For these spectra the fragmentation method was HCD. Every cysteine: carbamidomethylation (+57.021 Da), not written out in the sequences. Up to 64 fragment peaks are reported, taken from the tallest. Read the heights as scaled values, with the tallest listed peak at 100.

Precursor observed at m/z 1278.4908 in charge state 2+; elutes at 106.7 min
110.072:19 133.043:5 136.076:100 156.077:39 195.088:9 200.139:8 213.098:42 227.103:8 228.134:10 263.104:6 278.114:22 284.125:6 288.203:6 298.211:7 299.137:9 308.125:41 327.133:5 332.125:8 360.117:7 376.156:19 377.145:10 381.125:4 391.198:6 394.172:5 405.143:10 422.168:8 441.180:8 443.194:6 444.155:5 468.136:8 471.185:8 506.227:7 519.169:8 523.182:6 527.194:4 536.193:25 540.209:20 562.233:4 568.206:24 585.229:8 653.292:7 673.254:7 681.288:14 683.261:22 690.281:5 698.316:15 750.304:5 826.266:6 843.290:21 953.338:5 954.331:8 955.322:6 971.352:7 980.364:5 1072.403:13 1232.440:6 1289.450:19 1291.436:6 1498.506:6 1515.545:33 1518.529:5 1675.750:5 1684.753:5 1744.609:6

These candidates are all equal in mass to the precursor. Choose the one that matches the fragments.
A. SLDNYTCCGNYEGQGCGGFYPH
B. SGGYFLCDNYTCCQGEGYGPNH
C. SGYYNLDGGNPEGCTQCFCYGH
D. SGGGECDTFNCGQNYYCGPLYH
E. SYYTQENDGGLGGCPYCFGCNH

C; SGYYNLDGGNPEGCTQCFCYGH. b and y ions with a match: 1 for A, 1 for B, 15 for C, 1 for D and 1 for E.

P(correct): 0.99
Assignments: 110.072 (immonium H), 133.043 (immonium C(cam)), 136.076 (immonium Y), 156.077 (y1), 195.088 (y2-H2O), 200.139 (int NL-CO), 213.098 (y2), 227.103 (int PE), 228.134 (int NL), 278.114 (int YN), 284.125 (int PEG), 299.137 (int YY-CO), 308.125 (b3), 327.133 (int YY), 376.156 (y3), 381.125 (int CYG), 391.198 (int YNL), 441.180 (int YYN), 443.194 (a4), 444.155 (int PEGC), 468.136 (int CFC), 471.185 (b4), 506.227 (int YNLD), 536.193 (y4), 568.206 (b5-NH3), 585.229 (b5), 681.288 (b6-NH3), 683.261 (y5), 698.316 (b6), 843.290 (y6), 954.331 (y7-NH3), 971.352 (y7), 1072.403 (y8), 1232.440 (y9), 1289.450 (y10), 1498.506 (y12-NH3), 1515.545 (y12)